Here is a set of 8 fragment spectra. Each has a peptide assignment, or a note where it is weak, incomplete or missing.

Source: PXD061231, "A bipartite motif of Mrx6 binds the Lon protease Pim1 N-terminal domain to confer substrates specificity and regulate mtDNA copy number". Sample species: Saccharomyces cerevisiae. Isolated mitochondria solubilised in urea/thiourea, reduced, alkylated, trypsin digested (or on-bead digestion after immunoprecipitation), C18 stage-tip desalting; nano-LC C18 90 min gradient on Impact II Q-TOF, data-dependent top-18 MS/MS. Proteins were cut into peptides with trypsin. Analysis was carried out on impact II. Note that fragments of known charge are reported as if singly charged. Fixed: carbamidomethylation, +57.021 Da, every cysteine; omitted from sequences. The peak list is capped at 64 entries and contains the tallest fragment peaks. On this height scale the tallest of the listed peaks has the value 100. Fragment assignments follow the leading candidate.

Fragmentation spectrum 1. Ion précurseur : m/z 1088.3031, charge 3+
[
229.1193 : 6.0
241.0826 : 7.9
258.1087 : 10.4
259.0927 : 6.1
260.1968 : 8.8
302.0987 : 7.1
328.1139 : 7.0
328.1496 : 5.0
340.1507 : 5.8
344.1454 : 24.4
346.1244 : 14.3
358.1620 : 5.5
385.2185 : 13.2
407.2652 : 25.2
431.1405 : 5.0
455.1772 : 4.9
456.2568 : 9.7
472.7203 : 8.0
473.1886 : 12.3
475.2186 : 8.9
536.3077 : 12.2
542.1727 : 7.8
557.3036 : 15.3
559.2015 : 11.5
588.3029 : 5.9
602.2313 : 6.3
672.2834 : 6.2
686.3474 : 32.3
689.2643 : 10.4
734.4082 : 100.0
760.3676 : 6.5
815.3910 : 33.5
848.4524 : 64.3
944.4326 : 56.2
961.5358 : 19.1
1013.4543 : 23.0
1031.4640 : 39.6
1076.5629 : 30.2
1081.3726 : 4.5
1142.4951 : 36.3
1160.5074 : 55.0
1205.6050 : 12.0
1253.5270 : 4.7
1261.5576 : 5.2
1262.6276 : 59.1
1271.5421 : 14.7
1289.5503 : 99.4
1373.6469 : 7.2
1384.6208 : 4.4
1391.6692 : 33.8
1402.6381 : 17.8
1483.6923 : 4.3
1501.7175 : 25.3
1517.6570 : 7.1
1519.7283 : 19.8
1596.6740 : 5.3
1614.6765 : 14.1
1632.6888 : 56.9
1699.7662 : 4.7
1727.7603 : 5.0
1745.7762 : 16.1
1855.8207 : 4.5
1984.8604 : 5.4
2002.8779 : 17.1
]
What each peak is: -
Best match: no reliable match

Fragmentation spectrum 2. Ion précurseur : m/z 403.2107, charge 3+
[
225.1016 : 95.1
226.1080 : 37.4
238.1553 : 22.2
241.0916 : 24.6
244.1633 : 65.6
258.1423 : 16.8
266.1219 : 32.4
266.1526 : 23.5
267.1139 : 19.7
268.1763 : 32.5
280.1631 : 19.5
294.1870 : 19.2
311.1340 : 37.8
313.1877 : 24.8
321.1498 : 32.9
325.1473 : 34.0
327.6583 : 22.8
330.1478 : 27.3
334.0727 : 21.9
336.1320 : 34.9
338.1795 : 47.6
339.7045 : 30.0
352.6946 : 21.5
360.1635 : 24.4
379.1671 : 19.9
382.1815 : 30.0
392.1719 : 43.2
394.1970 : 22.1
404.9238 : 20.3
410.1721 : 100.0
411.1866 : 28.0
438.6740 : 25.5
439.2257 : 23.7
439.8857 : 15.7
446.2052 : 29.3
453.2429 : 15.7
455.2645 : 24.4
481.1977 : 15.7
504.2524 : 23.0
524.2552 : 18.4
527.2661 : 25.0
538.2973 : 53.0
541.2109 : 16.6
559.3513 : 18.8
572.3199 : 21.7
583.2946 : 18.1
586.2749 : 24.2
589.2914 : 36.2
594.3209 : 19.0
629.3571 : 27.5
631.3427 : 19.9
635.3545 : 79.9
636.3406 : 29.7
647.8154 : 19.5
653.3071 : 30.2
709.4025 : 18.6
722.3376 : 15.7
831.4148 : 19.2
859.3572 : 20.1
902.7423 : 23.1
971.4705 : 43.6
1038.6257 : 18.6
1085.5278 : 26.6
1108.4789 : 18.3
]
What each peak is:
- 225.1016: b2-H2O
- 439.2257: y8-NH3^2
- 504.2524: y4
- 583.2946: y5-H2O
Best match: NQAPPVPQSNR
ID confidence: 45%

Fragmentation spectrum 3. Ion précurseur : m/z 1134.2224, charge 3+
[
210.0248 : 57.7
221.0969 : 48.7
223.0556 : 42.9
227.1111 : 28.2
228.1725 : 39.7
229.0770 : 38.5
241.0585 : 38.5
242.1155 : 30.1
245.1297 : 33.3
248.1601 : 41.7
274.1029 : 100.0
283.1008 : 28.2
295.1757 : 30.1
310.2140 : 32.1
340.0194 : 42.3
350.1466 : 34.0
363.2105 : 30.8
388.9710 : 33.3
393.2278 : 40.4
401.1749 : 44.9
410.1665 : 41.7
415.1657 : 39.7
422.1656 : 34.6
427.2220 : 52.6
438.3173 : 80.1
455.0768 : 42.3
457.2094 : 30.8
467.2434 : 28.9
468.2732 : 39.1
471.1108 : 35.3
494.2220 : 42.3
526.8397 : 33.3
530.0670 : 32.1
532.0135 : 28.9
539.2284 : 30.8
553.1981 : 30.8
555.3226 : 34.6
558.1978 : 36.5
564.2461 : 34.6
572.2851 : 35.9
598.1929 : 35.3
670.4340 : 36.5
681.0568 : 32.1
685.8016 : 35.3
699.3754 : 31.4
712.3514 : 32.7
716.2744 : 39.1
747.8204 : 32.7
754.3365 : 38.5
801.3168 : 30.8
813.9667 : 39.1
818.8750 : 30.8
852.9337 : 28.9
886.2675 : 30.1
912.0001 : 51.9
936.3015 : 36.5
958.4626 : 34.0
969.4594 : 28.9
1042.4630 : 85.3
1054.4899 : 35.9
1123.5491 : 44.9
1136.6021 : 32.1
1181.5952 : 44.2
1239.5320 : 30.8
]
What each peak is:
- 248.1601: y2
- 410.1665: b3
- 1042.4630: b9
- 1123.5491: y19^2
Best match: FFDIGNSNFIPIVKPYVYNEETASEFMTK
ID confidence: 55%

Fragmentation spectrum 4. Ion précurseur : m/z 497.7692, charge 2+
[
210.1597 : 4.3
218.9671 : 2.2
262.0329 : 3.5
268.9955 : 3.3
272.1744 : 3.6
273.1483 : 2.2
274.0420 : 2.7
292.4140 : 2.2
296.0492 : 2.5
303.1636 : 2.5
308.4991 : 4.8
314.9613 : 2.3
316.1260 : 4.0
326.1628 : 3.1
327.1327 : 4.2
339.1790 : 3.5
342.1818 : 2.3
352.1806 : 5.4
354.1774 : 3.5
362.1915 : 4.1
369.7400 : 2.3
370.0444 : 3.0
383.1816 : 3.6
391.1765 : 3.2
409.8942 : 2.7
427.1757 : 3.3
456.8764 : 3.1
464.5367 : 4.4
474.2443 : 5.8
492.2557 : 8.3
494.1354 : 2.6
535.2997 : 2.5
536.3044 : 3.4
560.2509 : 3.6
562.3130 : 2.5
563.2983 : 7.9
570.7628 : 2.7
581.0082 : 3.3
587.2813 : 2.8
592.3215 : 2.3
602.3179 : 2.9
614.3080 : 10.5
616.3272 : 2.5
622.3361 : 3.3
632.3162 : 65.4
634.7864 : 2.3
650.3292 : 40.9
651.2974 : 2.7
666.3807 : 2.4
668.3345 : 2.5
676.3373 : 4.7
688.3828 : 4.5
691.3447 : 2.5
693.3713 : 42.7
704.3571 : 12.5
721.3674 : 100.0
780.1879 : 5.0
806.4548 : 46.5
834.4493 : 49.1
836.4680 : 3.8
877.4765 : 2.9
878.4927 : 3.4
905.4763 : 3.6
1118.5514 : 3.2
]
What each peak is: -
Best match: no reliable match

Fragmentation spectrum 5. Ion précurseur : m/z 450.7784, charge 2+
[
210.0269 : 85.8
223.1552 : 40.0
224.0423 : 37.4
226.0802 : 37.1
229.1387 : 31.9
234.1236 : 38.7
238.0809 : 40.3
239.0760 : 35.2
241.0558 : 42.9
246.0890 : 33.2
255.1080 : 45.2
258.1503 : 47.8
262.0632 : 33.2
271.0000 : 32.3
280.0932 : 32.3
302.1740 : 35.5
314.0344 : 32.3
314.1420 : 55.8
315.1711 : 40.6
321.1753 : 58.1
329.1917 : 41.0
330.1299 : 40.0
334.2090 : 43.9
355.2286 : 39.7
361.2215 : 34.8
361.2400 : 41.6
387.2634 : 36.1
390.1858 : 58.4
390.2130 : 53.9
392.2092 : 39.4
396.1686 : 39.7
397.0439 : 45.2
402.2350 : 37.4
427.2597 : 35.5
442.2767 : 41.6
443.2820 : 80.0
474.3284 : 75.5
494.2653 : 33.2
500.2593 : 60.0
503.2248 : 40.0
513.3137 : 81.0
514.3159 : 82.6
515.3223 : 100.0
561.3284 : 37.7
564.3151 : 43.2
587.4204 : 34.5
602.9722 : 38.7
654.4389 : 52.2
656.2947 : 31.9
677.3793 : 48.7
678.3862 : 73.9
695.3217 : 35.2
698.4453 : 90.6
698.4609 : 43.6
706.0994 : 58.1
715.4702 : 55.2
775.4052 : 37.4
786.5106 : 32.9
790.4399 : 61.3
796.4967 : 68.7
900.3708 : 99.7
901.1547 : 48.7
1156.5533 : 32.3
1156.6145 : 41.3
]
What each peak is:
- 314.1420: b3
- 361.2400: y3
- 474.3284: y4
- 587.4204: y5
- 698.4453: y6-NH3
- 715.4702: y6
- 786.5106: y7
Best match: NAQILLTK
ID confidence: 75%
Alternatives: NAQILTIK (10%)
Different peptides fit this precursor.

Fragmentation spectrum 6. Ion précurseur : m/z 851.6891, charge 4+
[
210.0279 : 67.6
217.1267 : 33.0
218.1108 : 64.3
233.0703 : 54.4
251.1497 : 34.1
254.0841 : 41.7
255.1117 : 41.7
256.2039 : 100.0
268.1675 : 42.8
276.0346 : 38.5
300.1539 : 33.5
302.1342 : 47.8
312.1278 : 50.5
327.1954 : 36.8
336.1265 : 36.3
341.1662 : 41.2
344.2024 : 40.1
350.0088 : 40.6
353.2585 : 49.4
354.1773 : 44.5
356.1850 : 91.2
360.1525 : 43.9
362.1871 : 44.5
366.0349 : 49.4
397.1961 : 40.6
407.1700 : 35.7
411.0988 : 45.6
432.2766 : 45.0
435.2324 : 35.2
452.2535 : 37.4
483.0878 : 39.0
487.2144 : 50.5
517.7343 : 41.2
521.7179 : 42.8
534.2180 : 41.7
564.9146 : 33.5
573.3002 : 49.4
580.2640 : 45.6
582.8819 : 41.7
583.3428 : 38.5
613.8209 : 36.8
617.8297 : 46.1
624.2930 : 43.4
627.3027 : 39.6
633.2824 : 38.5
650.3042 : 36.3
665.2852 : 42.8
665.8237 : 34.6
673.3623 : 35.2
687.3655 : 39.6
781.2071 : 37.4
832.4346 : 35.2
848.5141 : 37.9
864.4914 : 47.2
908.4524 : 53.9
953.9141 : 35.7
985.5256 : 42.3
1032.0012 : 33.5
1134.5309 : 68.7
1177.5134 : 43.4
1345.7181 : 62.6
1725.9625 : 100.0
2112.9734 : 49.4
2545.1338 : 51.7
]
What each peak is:
- 397.1961: y6-H2O^2
- 487.2144: b9-H2O^2
- 580.2640: b11-H2O^2
- 673.3623: y11^2
- 908.4524: y7
- 1345.7181: y11
- 1725.9625: y15
Best match: NGNKPDFMSSVIWTTPLGLPIVQPYREESK
ID confidence: 60%

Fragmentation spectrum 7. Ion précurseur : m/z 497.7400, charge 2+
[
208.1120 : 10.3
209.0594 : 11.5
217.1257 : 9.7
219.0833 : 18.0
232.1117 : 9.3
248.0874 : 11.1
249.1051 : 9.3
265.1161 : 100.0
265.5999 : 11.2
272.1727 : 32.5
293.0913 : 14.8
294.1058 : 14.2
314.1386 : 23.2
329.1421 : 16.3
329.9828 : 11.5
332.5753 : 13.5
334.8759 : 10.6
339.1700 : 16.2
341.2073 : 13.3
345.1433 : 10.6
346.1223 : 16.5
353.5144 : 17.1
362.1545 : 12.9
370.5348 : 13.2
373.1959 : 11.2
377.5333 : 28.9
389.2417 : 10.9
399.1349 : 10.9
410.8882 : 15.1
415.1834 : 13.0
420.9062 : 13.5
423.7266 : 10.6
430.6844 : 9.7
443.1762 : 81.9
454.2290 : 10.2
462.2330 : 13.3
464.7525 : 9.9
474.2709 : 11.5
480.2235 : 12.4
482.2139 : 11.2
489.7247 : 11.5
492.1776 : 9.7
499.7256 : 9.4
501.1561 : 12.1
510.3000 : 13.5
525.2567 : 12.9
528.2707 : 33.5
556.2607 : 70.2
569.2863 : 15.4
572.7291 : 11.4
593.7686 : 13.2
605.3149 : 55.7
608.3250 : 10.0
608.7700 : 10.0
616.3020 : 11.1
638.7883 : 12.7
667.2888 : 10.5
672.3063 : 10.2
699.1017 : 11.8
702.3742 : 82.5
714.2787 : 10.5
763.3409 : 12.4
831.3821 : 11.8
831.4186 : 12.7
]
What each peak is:
- 265.1161: a2
- 346.1223: internal SEE
- 389.2417: y3
- 443.1762: internal EPSE
- 556.2607: internal PSEEI
- 605.3149: y5
- 702.3742: y6
- 831.4186: y7
Best match: YEPSEEIK
ID confidence: 60%

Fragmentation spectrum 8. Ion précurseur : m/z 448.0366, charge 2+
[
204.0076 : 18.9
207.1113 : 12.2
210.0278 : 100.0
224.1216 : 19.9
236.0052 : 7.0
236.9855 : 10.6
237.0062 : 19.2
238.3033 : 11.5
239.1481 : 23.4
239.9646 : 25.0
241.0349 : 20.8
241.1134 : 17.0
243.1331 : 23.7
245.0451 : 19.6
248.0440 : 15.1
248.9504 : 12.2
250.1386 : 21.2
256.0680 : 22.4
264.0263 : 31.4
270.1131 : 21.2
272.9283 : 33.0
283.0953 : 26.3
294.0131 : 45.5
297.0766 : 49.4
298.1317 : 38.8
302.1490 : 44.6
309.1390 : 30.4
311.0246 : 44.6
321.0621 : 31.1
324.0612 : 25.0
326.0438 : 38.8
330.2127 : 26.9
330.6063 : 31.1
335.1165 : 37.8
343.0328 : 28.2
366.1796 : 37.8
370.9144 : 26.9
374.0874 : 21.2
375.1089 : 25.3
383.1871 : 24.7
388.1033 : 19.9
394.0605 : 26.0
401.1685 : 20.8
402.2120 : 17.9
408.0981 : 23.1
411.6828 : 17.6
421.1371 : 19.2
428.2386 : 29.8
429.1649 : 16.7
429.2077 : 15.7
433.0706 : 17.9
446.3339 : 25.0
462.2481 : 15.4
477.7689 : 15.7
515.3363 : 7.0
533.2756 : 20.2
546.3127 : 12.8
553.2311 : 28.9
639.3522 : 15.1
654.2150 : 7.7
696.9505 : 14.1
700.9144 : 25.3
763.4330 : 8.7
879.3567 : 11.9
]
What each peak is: -
Best match: no reliable match